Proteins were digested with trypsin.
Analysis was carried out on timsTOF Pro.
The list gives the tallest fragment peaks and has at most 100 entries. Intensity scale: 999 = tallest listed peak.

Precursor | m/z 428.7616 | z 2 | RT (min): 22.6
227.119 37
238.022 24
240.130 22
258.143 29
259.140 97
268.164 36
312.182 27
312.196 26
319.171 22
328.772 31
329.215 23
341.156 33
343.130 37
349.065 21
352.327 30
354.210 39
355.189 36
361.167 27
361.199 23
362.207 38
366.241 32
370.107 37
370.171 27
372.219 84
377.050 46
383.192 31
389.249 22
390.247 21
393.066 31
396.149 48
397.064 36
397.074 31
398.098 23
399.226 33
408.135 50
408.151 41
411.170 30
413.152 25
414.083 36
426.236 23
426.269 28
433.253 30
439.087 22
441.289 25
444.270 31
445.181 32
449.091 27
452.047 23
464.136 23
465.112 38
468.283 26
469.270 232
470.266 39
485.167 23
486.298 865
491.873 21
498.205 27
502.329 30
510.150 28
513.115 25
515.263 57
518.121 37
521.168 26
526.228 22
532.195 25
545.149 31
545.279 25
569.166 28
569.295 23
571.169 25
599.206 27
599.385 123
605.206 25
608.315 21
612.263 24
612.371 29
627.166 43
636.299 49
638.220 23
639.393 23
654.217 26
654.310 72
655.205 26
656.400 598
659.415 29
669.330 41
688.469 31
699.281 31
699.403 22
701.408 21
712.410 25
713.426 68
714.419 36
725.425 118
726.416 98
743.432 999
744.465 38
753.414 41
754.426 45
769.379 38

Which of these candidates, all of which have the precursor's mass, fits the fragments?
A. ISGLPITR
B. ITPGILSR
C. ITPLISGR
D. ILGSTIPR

Candidate A. Matching the b and y ions to the spectrum gives 8 for A, 3 for B, 4 for C and 3 for D.

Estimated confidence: confident
Labelled peaks:
  389.25 y3
  486.30 y4
  599.39 y5
  656.40 y6
  743.43 y7
  372.22 y7++
  258.14 b3
  468.28 b5
  259.14 y2-NH3
  469.27 y4-NH3
  725.43 y7-H2O
  726.42 y7-NH3
  240.13 b3-H2O
  268.16 internal GLP